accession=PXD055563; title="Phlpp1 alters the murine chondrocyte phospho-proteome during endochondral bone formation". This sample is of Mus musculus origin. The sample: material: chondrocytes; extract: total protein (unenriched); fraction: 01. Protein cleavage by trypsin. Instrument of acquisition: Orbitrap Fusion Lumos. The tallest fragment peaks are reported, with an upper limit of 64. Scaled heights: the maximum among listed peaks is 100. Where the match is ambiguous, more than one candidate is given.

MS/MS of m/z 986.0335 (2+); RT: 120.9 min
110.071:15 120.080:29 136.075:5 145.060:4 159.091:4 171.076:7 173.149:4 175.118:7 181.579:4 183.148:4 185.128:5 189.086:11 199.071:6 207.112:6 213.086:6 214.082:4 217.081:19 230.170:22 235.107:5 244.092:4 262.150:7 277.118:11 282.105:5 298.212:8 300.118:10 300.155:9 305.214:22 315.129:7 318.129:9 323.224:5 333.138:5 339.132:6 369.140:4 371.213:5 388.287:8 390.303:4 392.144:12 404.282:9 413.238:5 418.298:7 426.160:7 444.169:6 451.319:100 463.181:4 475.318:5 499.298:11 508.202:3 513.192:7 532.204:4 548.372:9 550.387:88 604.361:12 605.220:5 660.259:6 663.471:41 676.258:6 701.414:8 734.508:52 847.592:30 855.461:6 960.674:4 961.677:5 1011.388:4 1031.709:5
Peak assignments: 451.32 is y1, 550.39 is y2, 663.47 is y3, 734.51 is y4, 847.59 is y5, 960.67 is y6, 1031.71 is y7, 217.08 is b2, 318.13 is b3, 1011.39 is b10, 199.07 is b2-H2O, 300.12 is b3-H2O, 444.17 is b5-H2O, 189.09 is a2, 145.06 is int. SG, 185.13 is int. AL, 207.11 is int. SF-CO, 235.11 is int. SF, 277.12 is int. FE, 298.21 is int. ALL, 300.16 is int. DAL, 333.14 is int. TSGS, 392.14 is int. FED, 413.24 is int. DALL, 463.18 is int. FEDA, 120.08 is immonium F, 305.21 is intact tag, 961.68 is y6 13C
Interpretation: SETSGSFEDALLAIVK[TMTpro]
Match confidence: very high
Elemental formula: C81[13C]7H144N18[15N]2O30; Calculated mass: 1970.0533 Da; Mass error: -0.4 ppm; Cleavages seen: 9 of 15; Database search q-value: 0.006; Protein match: Annexin A4 (Anxa4, P97429); Position in protein: 226-241; Organism: Mus musculus; Observed mass: 1970.052 Da